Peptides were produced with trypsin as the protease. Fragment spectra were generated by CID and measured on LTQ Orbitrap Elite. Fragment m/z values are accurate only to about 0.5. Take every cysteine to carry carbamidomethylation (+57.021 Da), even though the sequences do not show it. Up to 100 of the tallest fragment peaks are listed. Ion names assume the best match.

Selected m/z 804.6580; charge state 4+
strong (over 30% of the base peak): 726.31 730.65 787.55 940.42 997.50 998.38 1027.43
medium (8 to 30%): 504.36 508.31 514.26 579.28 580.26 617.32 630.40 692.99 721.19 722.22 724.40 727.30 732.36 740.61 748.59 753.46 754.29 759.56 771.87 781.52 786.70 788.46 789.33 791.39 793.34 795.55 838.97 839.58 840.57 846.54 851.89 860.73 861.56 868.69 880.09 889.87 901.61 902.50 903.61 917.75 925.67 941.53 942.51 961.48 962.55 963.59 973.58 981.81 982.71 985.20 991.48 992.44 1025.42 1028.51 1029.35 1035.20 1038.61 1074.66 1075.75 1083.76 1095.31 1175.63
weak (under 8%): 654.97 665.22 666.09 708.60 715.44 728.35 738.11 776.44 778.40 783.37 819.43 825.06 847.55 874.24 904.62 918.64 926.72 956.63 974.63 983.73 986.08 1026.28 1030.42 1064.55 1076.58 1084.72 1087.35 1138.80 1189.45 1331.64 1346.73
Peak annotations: y4 = 508.31 | b5 = 514.26 | y5 = 579.28 | y5+i = 580.26 | y6 = 726.31 | y6+i = 727.30 | b19³⁺ = 730.65 | y8 = 940.42 | y8+i = 941.53 | y17²⁺ or b17²⁺ = 981.81 | b9 = 997.50 | b9+i = 998.38 | y9 = 1027.43 | y9+i = 1028.51 | b18²⁺ = 1038.61 | b19²⁺ = 1095.31
Proposed peptides: {"LLGDDPKEEEKLESHLQNLSTLM[+15.9949]APTYK": "secure"}
PTMs: oxidation on M23
Calculated monoisotopic mass: 3214.6068 Da
Cleavages seen: 8 of 27
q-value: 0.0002
Organism: Homo sapiens
Residues whose order the peaks leave open: L1-D5, P6-E9, E10-N18, T21-L22, P25-K28